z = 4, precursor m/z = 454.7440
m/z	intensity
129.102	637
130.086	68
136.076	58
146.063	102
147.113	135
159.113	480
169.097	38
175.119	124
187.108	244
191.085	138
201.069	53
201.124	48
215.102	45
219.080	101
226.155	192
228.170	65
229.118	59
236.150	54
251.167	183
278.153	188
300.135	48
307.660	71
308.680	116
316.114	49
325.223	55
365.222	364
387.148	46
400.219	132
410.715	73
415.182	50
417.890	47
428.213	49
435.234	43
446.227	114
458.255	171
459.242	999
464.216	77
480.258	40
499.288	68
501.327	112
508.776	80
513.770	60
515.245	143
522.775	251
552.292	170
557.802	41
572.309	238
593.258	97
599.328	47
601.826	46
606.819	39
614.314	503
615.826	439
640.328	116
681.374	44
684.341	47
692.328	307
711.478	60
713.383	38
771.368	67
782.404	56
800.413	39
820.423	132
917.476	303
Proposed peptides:
1. VKGDVDVSVPKVEGEMK, probability 0.99
Calculated mass: 1814.9448 Da
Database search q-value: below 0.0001
Source protein: Neuroblast differentiation-associated protein AHNAK (AHNAK, Q09666)
Protein's organism: Homo sapiens
Precursor neutral mass: 1814.947 Da
Peak labels: 129.102 y1-H2O, 130.086 y1-NH3, 147.113 y1, 159.113 int VS-CO, 169.097 int VS-H2O, 187.108 int VS, 201.124 int VE-CO, 215.102 int DV, 226.155 int PK, 228.170 b2, 229.118 int VE, 278.153 y2, 307.660 b6²⁺, 316.114 int EGE, 325.223 int VPK, 387.148 int GDVD, 400.219 b4, 410.715 y7²⁺, 415.182 int VEGE, 459.242 y8²⁺, 464.216 y4, 499.288 b5, 508.776 y9²⁺, 552.292 y10²⁺, 593.258 y5, 601.826 y11²⁺, 614.314 b6, 640.328 int PKVEGE, 692.328 y6, 713.383 b7, 782.404 b8-H2O, 800.413 b8, 820.423 y7, 917.476 y8

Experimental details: Species listed for the study: Homo sapiens and Mus musculus. The proteins underwent trypsin digestion. Instrument for these spectra: Q Exactive.